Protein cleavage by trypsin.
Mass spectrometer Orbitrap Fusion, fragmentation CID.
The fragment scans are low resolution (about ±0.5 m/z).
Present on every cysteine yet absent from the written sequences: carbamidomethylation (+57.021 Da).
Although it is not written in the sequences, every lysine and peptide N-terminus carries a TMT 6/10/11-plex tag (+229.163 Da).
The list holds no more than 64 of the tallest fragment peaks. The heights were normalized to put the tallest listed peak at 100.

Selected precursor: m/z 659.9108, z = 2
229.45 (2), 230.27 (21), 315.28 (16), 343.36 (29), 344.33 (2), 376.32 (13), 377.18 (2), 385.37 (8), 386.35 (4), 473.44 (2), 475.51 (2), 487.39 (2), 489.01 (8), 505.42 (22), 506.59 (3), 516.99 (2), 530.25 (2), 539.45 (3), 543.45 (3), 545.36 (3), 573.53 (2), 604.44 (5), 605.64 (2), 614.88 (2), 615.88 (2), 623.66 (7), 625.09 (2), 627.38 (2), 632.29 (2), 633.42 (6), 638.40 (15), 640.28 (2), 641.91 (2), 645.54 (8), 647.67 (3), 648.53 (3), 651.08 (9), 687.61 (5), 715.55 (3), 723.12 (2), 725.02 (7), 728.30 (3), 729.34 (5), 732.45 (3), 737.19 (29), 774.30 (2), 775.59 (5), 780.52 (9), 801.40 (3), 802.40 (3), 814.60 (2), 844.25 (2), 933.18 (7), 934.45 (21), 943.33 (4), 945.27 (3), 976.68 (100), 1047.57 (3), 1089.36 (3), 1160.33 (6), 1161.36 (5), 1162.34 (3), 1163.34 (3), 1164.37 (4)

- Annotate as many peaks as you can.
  [(315.28, "a1"), (343.36, "b1"), (376.32, "y1"), (377.18, "y1 iso1"), (487.39, "y2-H2O"), (489.01, "y6 2+"), (505.42, "y2"), (506.59, "y2 iso1"), (539.45, "b3"), (633.42, "y3"), (651.08, "precursor-H2O 2+"), (780.52, "y4"), (814.60, "b5"), (976.68, "y6")]

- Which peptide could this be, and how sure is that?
  IPVFQEK
Confidence in the match: 95%

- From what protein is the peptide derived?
  DBH-like monooxygenase protein 1 (MOXD1, Q6UVY6), residues 210 to 216.